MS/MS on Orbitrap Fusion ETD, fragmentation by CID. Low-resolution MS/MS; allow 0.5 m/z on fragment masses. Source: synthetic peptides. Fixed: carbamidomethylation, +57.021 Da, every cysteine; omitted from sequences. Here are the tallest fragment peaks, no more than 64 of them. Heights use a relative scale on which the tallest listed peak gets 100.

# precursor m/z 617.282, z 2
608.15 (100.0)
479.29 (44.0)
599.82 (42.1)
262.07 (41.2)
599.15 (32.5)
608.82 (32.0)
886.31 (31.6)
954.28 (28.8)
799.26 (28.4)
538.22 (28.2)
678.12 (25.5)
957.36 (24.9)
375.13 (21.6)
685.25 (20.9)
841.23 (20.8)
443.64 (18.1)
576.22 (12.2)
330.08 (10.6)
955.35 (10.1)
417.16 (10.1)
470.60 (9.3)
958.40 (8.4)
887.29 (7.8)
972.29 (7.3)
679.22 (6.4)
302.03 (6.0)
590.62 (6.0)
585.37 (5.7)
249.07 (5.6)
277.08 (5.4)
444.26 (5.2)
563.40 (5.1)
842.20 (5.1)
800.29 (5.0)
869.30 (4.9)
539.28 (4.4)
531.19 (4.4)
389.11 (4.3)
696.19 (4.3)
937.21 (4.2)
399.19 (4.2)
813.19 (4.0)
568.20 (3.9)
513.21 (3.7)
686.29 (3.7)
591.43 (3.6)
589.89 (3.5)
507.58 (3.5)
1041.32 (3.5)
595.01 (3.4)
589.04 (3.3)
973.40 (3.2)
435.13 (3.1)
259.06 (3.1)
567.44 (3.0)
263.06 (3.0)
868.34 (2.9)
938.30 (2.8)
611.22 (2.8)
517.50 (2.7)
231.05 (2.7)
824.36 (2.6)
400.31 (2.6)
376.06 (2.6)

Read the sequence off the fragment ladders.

Given a precursor m/z of 617.282 and a charge of 2+, the neutral mass equals 1232.549 Da.

We read the y series from the C-terminus, starting from water plus a proton (19.018):
y2 262.07: +243.05 = maybe D + K/Q, or E + N, or G + W, or R + S; order not shown
y3 375.13: +113.06 = L/I
y4 538.22: +163.09 = Y
y5 685.25: +147.03 = tentatively F, or M(+15.99)
y6 799.26: +114.01 = N
y7 886.31: +87.05 = S
y8 957.36: +71.05 = A
The whole peptide (MH+) lies 276.20 above the last y ion, matching maybe E + F, or E + M(+15.99), or L/I + Y; order not shown

b ladder as read from the N-terminus, with a proton (1.007) as the base:
b2 277.08: +276.07 = maybe E + F, or E + M(+15.99), or L/I + Y; order not shown
b4 435.13: +158.05 = maybe A + S, or G + T; order not shown
b6 696.19: +261.06 = maybe C(+57.02) + T, or F + N, or M(+15.99) + N; order not shown
b8 972.29: +276.10 = maybe E + F, or E + M(+15.99), or L/I + Y; order not shown
What remains between the final b ion and the whole peptide (MH+, less water)? 243.26 = maybe D + K/Q, or E + N, or G + W, or R + S; order not shown

These steps get as far as <gap 276.07>ASN<gap 147.03>YL<gap 243.05>, leaving the gaps open. Mass does not tell L from I, so L stands for either.

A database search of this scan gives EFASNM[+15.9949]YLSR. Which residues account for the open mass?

EF weighs 276.111, for the gap of 276.07.
M[+15.9949] weighs 147.035, for the gap of 147.03.
SR weighs 243.133, for the gap of 243.05.
Peptide mass: 1232.550 Da (calculated).

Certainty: confident, 99%
Assignments: 249.07 a2, 259.06 b2-H2O, 262.07 y2, 277.08 b2, 330.08 b3-H2O, 375.13 y3, 376.06 y3 iso1, 417.16 b4-H2O, 435.13 b4, 443.64 y7++, 479.29 y8++, 531.19 b5-H2O, 538.22 y4, 539.28 y4 iso1, 608.15 precursor-H2O++, 678.12 b6-H2O, 685.25 y5, 686.29 y5 iso1, 696.19 b6, 799.26 y6, 800.29 y6 iso1, 841.23 b7-H2O, 868.34 y7-H2O, 869.30 y7-NH3, 886.31 y7, 887.29 y7 iso1, 954.28 b8-H2O, 957.36 y8, 958.40 y8 iso1, 972.29 b8, 973.40 b8 iso1, 1041.32 b9-H2O